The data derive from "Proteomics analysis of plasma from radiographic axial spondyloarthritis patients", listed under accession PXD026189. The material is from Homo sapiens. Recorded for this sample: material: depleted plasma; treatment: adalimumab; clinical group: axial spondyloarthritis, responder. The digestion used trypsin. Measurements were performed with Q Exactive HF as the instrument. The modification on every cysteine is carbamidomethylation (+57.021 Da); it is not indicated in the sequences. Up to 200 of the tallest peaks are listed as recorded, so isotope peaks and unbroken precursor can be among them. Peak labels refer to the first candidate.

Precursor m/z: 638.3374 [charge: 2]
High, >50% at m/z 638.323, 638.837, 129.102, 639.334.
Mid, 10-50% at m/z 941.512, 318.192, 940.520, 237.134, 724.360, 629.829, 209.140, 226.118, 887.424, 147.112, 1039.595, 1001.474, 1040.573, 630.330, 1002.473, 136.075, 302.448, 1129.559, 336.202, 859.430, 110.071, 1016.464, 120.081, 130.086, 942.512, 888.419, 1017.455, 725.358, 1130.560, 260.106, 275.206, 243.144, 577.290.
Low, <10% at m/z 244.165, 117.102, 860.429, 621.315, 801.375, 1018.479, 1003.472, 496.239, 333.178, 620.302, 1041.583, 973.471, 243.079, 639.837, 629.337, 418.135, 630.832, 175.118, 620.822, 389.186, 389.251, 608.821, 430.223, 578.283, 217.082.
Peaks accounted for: 120.08 [immonium F], 129.10 [y1-18], 130.09 [y1-17], 136.08 [immonium Y], 147.11 [y1], 275.21 [y2], 389.25 [y3], 430.22 [b3], 577.29 [b4], 629.34 [precursor-18(2+)], 629.83 [precursor-17(2+)], 630.33 [precursor-17(2+) isotope], 630.83 [precursor-17(2+) 2nd isotope], 724.36 [b5], 725.36 [b5 isotope], 859.43 [a6], 860.43 [a6 isotope], 887.42 [b6], 973.47 [a7], 1001.47 [b7], 1002.47 [b7 isotope], 1003.47 [b7 2nd isotope], 1129.56 [b8], 1130.56 [b8 isotope]
ID: RLCFFYNKK
Est. probability: 99%
Precursor error: +0.7 ppm
Explained intensity: 37%
Backbone bonds with an ion: 6 of 8
Observed mass: 1274.660 Da